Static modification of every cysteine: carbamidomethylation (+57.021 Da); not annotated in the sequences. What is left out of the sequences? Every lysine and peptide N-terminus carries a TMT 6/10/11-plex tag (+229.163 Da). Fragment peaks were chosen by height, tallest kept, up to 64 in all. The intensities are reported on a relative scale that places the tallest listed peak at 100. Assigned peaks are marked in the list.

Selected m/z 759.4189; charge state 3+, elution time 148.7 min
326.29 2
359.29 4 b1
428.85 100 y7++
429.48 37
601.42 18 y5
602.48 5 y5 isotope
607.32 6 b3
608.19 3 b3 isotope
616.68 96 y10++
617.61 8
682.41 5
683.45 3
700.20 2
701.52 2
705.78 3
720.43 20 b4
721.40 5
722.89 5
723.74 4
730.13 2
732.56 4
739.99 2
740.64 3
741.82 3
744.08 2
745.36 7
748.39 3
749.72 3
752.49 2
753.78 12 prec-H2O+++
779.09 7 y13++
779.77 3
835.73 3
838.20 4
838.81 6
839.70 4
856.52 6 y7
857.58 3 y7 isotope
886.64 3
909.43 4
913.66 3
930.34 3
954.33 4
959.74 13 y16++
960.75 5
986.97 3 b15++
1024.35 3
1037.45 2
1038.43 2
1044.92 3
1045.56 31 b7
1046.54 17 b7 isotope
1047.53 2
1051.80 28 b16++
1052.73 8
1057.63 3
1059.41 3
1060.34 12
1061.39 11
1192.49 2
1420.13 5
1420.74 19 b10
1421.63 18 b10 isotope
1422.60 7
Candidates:
1. ETFLPIDFLDVRPLSER [very high]
Mods: only the fixed ones; Molecular formula: C102[13C]4H167N24[15N]O30; Mass error: -2.9 ppm; Cleavages seen: 8 of 16; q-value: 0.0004; Species: Sparus aurata

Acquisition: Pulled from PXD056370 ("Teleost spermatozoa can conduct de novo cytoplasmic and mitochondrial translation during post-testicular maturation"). The biological material was derived from Sparus aurata. The study asks whether gilthead seabream spermatozoa synthesise proteins during post-testicular maturation. Germ cells and spermatozoa at successive stages (testicular haploid germ cells, intratesticular, excurrent duct and ejaculated sperm) were compared by TMT quantitative proteomics, complemented by in vitro incubation, motility assays and polysome profiling. FACS-isolated cells or sperm lysed in SDS; FASP tryptic digestion; TMT 6-plex (whole cell) or 10-plex (nuclear) labelling; SCX or high-pH RP fractionation; nanoLC-MS/MS on LTQ-Orbitrap XL (CID/HCD) or Orbitrap Fusion Lumos (SPS-MS3). Proteins were cut into peptides with trypsin. The experiment used CID for fragmentation. Low-resolution MS/MS; allow 0.5 m/z on fragment masses.